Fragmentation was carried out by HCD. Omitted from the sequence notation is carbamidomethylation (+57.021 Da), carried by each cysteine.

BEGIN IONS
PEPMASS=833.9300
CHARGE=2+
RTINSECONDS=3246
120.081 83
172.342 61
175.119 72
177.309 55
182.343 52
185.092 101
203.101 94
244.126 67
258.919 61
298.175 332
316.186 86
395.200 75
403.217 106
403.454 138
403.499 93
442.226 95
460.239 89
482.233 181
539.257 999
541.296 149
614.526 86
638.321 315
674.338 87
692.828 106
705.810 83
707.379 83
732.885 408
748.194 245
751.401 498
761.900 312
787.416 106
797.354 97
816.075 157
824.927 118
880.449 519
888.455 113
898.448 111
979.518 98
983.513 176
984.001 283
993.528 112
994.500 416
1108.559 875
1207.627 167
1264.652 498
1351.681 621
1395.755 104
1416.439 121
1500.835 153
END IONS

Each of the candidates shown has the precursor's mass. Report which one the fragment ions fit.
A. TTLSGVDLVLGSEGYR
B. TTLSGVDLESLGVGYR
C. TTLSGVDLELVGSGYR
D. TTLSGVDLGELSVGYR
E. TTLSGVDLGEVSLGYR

TTLSGVDLELVGSGYR, choice C.

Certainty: firm
Ion assignments:
ion	m/z
y1 +R	175.119
y3 +GY	395.200
y4 +S	482.233
y5 +G	539.257
y6 +V	638.321
y7 +L	751.401
y8 +E	880.449
y9 +L	993.528
y10 +D	1108.559
y11 +V	1207.627
y12 +G	1264.652
y13 +S	1351.681
y14++ +L	732.885
b2 +TT	203.101
b3 +L	316.186
b4 +S	403.217
b5 +G	460.239
b7 +VD	674.338
b8 +L	787.416
b2-H2O	185.092
b3-H2O	298.175
b5-H2O	442.226
b6-H2O	541.296
b9-H2O	898.448
precursor-H2O++	824.927
int SGV	244.126